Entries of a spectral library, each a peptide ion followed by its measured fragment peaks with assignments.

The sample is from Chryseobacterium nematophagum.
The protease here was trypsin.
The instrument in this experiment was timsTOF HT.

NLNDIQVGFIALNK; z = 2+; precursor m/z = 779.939
294.182(4)
392.182(4)
440.176(4) <b4-NH3>
445.280(7) <y4>
457.206(15) <b4>
471.224(4) <internal NDIQ>
525.268(5)
542.297(5) <a5>
558.363(5) <y5>
570.291(8) <b5>
681.318(3) <b6-NH3>
698.353(3) <b6>
705.430(5) <y6>
711.386(9)
762.451(30) <y7>
774.357(3)
797.413(4) <b7>
797.424(4)
825.424(21)
861.519(12) <y8>
873.423(4)
880.459(5)
956.468(22)
972.551(5) <y9-NH3>
972.557(4)
989.580(25) <y9>
1009.503(11)
1069.554(6)
1102.664(9) <y10>
1166.605(100)
1168.625(5)
1169.536(13)
1217.695(8) <y11>
1329.671(43)
1331.736(9) <y12>
1332.605(8)
1454.811(4)
1558.762(4)
1558.788(5)
1558.855(3) <precursor>
Confidence in the match: 99%

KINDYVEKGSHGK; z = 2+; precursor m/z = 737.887
471.261(2) <b4>
507.212(1)
507.222(2)
587.789(4)
606.286(1)
613.340(1) <y6>
617.289(1) <y11 2+>
636.329(2) <b11 2+>
664.833(1) <b12 2+>
673.862(1)
694.320(1)
716.322(1)
728.875(2) <precursor-H2O 2+>
729.317(1)
730.388(2)
733.400(1) <b6>
733.587(1)
742.382(5) <y7>
787.357(1)
820.418(2)
824.369(1)
847.387(1)
860.395(1)
888.911(3)
913.527(1)
923.939(1)
933.466(15)
1004.513(2) <y9>
1009.462(2)
1103.435(1)
1233.591(4) <y11>
1271.621(2) <b11>
1346.674(7) <y12>
1364.570(1)
1429.565(1)
1439.681(2)
1458.747(4)
1473.853(2)
1474.766(100) <precursor>
1477.674(1)
Confidence in the match: 99%

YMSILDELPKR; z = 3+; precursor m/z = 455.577
219.112(13)
268.118(9)
278.081(7)
400.267(31) <y3>
400.281(7)
430.238(7)
433.749(15)
435.755(13) <y7 2+>
441.260(9)
469.251(8)
501.210(9)
513.245(9)
513.348(27) <y4>
536.321(12)
551.228(7)
554.259(8)
558.285(12)
569.403(8)
582.272(12)
584.286(20)
600.279(7)
617.301(13)
622.411(9)
642.388(30) <y5>
667.316(21)
667.333(13)
685.335(19)
695.352(8)
738.389(9)
757.421(97) <y6>
765.422(9)
766.425(10)
784.408(12)
795.415(12)
813.417(9)
813.436(10)
839.496(8)
870.502(100) <y7>
871.493(17)
983.602(7) <y8>
Confidence in the match: 99%